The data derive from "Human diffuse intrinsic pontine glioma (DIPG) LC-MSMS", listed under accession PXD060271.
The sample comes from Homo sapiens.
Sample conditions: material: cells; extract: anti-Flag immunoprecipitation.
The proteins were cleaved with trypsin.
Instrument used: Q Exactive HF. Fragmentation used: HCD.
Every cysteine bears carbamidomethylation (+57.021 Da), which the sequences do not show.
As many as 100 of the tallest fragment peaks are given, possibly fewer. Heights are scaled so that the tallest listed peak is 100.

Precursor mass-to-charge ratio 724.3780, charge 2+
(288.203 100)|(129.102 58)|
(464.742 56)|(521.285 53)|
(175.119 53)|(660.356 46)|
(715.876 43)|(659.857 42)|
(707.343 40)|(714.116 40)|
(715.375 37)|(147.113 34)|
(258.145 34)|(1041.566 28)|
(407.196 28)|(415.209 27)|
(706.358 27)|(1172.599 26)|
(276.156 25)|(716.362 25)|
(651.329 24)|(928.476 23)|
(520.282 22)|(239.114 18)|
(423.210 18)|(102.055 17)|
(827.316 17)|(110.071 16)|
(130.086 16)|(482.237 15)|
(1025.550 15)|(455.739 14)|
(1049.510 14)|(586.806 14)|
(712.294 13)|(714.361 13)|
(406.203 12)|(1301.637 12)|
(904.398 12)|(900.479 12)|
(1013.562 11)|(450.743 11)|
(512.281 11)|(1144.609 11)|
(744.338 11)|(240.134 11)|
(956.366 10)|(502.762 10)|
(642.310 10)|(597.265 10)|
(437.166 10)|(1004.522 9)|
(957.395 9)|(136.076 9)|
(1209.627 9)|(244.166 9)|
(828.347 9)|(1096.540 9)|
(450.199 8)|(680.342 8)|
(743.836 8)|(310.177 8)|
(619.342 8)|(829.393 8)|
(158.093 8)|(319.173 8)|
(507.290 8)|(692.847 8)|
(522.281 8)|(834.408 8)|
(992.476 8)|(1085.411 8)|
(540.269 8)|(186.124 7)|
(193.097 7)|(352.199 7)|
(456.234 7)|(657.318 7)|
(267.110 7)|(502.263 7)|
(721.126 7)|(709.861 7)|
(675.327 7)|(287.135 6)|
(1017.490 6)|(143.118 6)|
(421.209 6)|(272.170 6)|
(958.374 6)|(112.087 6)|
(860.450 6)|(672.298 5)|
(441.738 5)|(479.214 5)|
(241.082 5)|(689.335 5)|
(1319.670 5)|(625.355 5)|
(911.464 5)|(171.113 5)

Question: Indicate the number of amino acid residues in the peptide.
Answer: It contains 12 residues.

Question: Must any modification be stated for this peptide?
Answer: No modifications to list.

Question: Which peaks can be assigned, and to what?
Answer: y1 at 147.11, y2 at 276.16, y3 at 407.20, y4 at 520.28, y5 at 619.34, y9 at 1025.55, y11(2+) at 659.86, b2 at 267.11, b3 at 423.21, b5 at 657.32, b7(2+) at 415.21, b8 at 928.48, b8(2+) at 464.74, b9 at 1041.57, b9(2+) at 521.29, b10 at 1172.60, b10(2+) at 586.81, b11 at 1301.64, b11(2+) at 651.33, y1-H2O at 129.10, y1-NH3 at 130.09, y2-H2O at 258.15, y4-H2O at 502.26, b7-H2O(2+) at 406.20, b8-H2O(2+) at 455.74, b8-NH3(2+) at 456.23, b9-H2O(2+) at 512.28, a1 at 102.06, a2 at 239.11, a8 at 900.48, a9 at 1013.56, a10 at 1144.61, precursor-H2O(2+) at 715.38, precursor-NH3(2+) at 715.88, int(AV-CO) at 143.12, int(AV) at 171.11, imm H at 110.07, imm R-NH3 at 112.09, y11(2+) 13C at 660.36

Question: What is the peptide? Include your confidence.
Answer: EHRPHTAVLMEK (firm)

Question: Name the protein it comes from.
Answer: Tripartite motif-containing protein 26 (TRIM26, Q12899), residues 129 to 140.

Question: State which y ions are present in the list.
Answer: y1, y2, y3, y4, y5, y9 and y11.